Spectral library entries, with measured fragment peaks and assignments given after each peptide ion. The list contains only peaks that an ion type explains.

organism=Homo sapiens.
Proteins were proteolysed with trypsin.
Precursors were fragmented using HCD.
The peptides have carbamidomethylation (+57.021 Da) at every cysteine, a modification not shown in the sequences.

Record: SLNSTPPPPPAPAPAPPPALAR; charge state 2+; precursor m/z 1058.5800
(158.0931 19) y1-NH3, (167.1180 30) internal PP-CO, (169.0977 47) internal PA, (173.1290 44) a2, (175.1192 69) y1, (195.1131 71) internal PP, (199.1080 9) internal TP, (201.1237 22) b2
(202.0833 11) internal NS, (266.1504 71) internal PPA, (315.1671 9) b3, (337.1875 31) internal PAPA, (363.2027 60) internal PPPA, (434.2410 32) internal PPAPA, (460.2581 9) internal PPPPA, (476.2880 9) internal PPPAL
(527.3315 8) y5, (529.3140 8) y11^2+, (531.2947 10) internal PPPAPA, (624.3849 22) y6, (661.8854 85) y14^2+, (662.3902 100) y14^2+ iso1, (704.4095 43) y7-NH3, (710.4107 17) y15^2+
(721.4371 85) y7, (758.9362 8) y16^2+, (792.4813 7) y8, (889.5262 91) y9, (960.5674 17) y10, (1128.6556 23) y12, (1225.7034 69) y13, (1322.7531 43) y14
(1323.7625 51) y14 iso1, (1419.8071 47) y15, (1516.8667 28) y16, (1613.9122 19) y17
Confidence: 99%

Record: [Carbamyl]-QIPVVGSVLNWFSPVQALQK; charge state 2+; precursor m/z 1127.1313
(101.0714 12) imm(Q), (120.0810 36) imm(F), (129.1022 18) y1-H2O, (130.0865 10) y1-NH3, (144.0761 14) a1, (147.1127 17) y1, (169.1336 40) internal PV-CO, (172.0716 100) b1
(197.1282 57) internal PV, (211.1438 13) internal IP, (228.1340 8) internal LN, (242.1500 10) internal LQ, (257.1607 8) a2, (258.1439 14) y2-NH3, (275.1712 20) y2, (285.1558 58) b2
(296.1967 57) internal PVV, (325.1877 14) internal PVQ, (353.2186 38) internal PVVG, (382.2089 14) b3, (388.2544 19) y3, (396.2243 8) internal PVQA, (440.2520 20) internal PVVGS, (459.2919 28) y4
(481.2779 22) b4, (539.3228 14) internal PVVGSV, (570.3233 11) y5-NH3, (580.3474 18) b5, (587.3569 19) y5, (637.3724 16) b6, (724.3926 11) b7, (766.4451 17) y7-NH3
(783.4730 68) y7, (805.4477 11) b8-H2O, (870.5065 78) y8, (976.0392 8) y18-H2O^2+, (976.5384 17) y18-NH3^2+, (985.0458 19) y18^2+, (985.5508 30) y18^2+ iso1, (1017.5735 57) y9
(1203.6470 29) y10, (1317.6925 37) y11, (1430.7798 36) y12, (1673.9178 20) y15
Confidence: 99%